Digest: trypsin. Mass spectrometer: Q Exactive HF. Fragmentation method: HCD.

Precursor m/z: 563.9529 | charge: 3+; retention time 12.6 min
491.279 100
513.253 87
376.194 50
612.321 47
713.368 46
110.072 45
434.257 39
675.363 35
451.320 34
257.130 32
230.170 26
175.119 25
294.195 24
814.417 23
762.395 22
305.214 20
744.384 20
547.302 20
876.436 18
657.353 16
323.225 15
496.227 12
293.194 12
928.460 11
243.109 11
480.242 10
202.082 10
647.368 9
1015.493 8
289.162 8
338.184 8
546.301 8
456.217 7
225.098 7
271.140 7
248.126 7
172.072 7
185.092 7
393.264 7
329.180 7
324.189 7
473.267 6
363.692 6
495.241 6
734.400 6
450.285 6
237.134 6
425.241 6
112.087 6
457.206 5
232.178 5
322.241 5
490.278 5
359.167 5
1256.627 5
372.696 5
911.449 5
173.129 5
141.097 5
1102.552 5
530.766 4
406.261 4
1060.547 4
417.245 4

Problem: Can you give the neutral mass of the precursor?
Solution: Evaluating 3 × (m/z − 1.00728) gives 1688.837 Da.

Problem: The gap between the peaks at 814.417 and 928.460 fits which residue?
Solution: Observed difference: 114.043. Matching residue: asparagine (N). Residue mass: 114.043.

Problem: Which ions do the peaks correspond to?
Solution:
175.119 → y(1) +R
289.162 → y(2) +N
376.194 → y(3) +S
513.253 → y(4) +H
257.130 → y(4)++
612.321 → y(5) +V
713.368 → y(6) +T
814.417 → y(7) +T
928.460 → y(8) +N
1015.493 → y(9) +S
434.257 → b(1) +[+304.2071]-E
491.279 → b(2) +G
675.363 → b(4) +PS
762.395 → b(5) +S
876.436 → b(6) +N
359.167 → y(3)-NH3
495.241 → y(4)-H2O
496.227 → y(4)-NH3
248.126 → y(4)-H2O++
456.217 → y(8)-NH3++
473.267 → b(2)-H2O
657.353 → b(4)-H2O
744.384 → b(5)-H2O
406.261 → a(1)
647.368 → a(4)
734.400 → a(5)
185.092 → int. PS
202.082 → int. SN
225.098 → int. HS
237.134 → int. VH
338.184 → int. TVH
110.072 → imm(H)
112.087 → imm(R-NH3)
305.214 → cleaved tag

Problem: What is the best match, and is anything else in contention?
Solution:
1. [+304.2071]-EGPSSNTTVHSNR [99%]

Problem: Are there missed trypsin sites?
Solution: The peptide contains none.

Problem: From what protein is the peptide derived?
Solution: Transcription factor BIM2 (BIM2, Q9CAA4), residues 23 to 35 (other genes whose proteins hold it: 2).